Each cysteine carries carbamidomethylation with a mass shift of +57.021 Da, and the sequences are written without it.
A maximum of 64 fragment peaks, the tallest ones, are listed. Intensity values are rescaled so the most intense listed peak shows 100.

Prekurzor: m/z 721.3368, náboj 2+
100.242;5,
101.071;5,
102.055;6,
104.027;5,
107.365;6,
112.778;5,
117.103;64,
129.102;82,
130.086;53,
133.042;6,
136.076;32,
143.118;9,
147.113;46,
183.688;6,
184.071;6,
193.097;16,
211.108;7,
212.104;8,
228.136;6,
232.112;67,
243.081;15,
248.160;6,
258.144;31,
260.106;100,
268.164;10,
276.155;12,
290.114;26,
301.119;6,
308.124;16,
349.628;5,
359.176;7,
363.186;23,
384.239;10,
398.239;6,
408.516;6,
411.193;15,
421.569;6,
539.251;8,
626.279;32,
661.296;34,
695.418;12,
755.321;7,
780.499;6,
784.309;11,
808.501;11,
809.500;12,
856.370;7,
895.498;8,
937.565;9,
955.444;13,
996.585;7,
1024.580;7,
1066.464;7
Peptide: VCVQTVESGAM(+31.99)TK, highly likely
Molecular formula: C57H100N16O23S2
Mass error: +0.1 ppm
Intensity explained: 49%
Taxon: Mus musculus
Neutral mass: 1440.659 Da
Fragment annotation:
100.242;5 "n/a",
101.071;5 "Imm-Q",
102.055;6 "Imm-E",
104.027;5 "n/a",
107.365;6 "n/a",
112.778;5 "n/a",
117.103;64 "n/a",
129.102;82 "y1-H2O",
130.086;53 "y1-NH3",
133.042;6 "Imm-C(cam)",
136.076;32 "n/a",
143.118;9 "n/a",
147.113;46 "y1",
183.688;6 "n/a",
184.071;6 "n/a",
193.097;16 "n/a",
211.108;7 "n/a",
212.104;8 "n/a",
228.136;6 "n/a",
232.112;67 "a2",
243.081;15 "n/a",
248.160;6 "y2",
258.144;31 "n/a",
260.106;100 "b2",
268.164;10 "n/a",
276.155;12 "n/a",
290.114;26 "n/a",
301.119;6 "n/a",
308.124;16 "n/a",
349.628;5 "n/a",
359.176;7 "b3",
363.186;23 "n/a",
384.239;10 "n/a",
398.239;6 "n/a",
408.516;6 "n/a",
411.193;15 "y3",
421.569;6 "n/a",
539.251;8 "y5",
626.279;32 "y6",
661.296;34 "n/a",
695.418;12 "n/a",
755.321;7 "y7",
780.499;6 "n/a",
784.309;11 "n/a",
808.501;11 "n/a",
809.500;12 "n/a",
856.370;7 "n/a",
895.498;8 "n/a",
937.565;9 "n/a",
955.444;13 "y9",
996.585;7 "n/a",
1024.580;7 "n/a",
1066.464;7 "y10-NH3"

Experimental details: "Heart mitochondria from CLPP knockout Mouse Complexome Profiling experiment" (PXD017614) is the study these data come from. The material is from Mus musculus. Sample conditions: material: heart mitochondria; extract: digitonin, BN-PAGE gel slices. The peptides result from digestion with trypsin. Tandem mass spectra were obtained on Q Exactive. Multiply charged fragments may be listed at their singly charged m/z, since the data were charge-deconvoluted.